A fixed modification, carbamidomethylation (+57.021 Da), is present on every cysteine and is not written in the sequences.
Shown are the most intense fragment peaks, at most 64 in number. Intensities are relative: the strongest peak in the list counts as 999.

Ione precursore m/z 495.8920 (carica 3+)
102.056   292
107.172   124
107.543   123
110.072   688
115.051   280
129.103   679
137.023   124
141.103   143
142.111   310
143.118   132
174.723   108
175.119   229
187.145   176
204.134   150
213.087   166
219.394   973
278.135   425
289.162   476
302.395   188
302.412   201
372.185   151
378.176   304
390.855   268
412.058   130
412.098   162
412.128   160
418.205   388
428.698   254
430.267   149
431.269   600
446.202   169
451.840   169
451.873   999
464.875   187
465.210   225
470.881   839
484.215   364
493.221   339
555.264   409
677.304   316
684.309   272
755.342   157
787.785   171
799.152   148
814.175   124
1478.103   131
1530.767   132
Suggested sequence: EEK(+114.04)ETAEHENR (99%)
Molecular formula: C58H92N20O26; Calculated mass: 1484.6492 Da; Share of listed intensity explained: 34%; Cleavages seen: 8 of 10; Protein: Equilibrative nucleobase transporter 1 (SLC43A3, Q8NBI5); Location: 234-244; Precursor neutral mass: 1484.654 Da; Stretches of unproven order: E1-K3
Peaks accounted for: a1 (102.056), H immonium (110.072), y1 (175.119), y4++ (278.135), y2 (289.162), y6++ (378.176), y3 (418.205), y7++ (428.698), y8-H2O++ (484.215), y8++ (493.221), y4 (555.264), y5 (684.309), y6 (755.342)

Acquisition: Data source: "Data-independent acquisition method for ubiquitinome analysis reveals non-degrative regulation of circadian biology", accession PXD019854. This one is from Homo sapiens. Sample conditions: strain: U2OS; material: cells; treatment: MG132 (proteasome inhibitor); dose: 10 µM; time: 4 h; medium: DMEM with 10% fetal bovine serum; extract: diGly (K-ε-GG) antibody enrichment; fraction: pool P1. Peptides were generated by digestion with trypsin. Which instrument and fragmentation? Q Exactive and HCD.